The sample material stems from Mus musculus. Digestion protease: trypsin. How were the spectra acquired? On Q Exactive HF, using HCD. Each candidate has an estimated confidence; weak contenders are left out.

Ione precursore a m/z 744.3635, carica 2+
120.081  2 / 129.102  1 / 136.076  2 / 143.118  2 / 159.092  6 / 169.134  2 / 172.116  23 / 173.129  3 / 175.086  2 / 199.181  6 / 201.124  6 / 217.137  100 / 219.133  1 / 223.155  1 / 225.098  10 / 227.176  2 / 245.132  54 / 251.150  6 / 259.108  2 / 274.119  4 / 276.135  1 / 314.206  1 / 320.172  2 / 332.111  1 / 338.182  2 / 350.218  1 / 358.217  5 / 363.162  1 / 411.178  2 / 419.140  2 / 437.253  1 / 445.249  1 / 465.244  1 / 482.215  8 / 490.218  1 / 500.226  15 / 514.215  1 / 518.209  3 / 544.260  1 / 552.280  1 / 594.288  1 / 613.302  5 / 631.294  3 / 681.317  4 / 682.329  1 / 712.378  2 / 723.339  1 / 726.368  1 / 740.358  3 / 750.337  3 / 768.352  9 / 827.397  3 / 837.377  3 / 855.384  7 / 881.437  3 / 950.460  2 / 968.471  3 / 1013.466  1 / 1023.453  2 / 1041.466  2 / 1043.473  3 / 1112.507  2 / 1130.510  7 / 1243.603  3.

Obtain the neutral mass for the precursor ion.
It comes to 1486.712 Da, via (m/z − 1.00728) × 2.

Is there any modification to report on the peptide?
Negative.

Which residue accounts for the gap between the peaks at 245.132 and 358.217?
A residue mass of 113.084, that of leucine or isoleucine (L/I), matches the observed gap of 113.085.

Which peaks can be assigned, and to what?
{"Imm-W": 159.092, "internal IS-CO": 173.129, "internal LI-CO": 199.181, "internal IS": 201.124, "a2": 217.137, "internal LH-CO": 223.155, "internal HS": 225.098, "internal LI": 227.176, "b2": 245.132, "internal LH": 251.150, "internal SW": 274.119, "y2": 276.135, "internal LIS": 314.206, "internal LHS-H2O": 320.172, "internal SED": 332.111, "internal LHS": 338.182, "internal VLH": 350.218, "b3": 358.217, "y3": 363.162, "internal HSW": 411.178, "internal SSED": 419.140, "internal VLHS": 437.253, "b4": 445.249, "internal DVLH": 465.244, "y4-H2O": 482.215, "y4": 500.226, "y5": 613.302, "y6": 712.378, "y7": 827.397, "y9": 1043.473, "y10-H2O": 1112.507, "y10": 1130.510, "y11": 1243.603}

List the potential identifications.
MLISSEDVLHSWA
Assignment confidence: very high, 99%
Lower-ranked matches: none